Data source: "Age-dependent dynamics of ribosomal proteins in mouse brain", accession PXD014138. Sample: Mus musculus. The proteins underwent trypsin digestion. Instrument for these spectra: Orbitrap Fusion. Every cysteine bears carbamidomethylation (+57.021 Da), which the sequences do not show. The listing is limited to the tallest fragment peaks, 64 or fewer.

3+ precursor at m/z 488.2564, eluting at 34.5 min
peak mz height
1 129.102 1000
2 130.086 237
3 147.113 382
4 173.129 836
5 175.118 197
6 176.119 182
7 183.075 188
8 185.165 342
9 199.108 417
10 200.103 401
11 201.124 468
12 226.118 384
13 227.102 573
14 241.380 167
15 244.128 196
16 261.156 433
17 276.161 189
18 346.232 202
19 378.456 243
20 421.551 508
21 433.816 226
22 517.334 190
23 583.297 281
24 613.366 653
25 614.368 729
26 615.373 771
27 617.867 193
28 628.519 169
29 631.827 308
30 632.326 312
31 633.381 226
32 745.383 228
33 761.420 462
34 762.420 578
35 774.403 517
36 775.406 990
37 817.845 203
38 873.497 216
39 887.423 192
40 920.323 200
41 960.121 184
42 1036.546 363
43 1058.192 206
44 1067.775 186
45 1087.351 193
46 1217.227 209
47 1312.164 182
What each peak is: 147.113 is y1, 261.156 is y2, 745.383 is y6, 1036.546 is y8, 583.297 is y9 2+, 631.827 is y10 2+, 421.551 is y10 3+, 201.124 is b2, 129.102 is y1-H2O, 130.086 is y1-NH3, 244.128 is y2-NH3, 173.129 is a2, 632.326 is y10 2+ isotope
Plausible peptides:
1. LSPEYKQNEINK, 99%
Modifications: none | Chemical formula: C64H103N17O22 | Error: +0.7 ppm | Backbone bonds with an ion: 6 of 11 | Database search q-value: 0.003 | From protein: Gap junction beta-1 protein (Gjb1, P28230) | Precursor neutral mass: 1461.747 Da | Order not shown by the fragments: L1-S2, Y5-K6, Q7-I10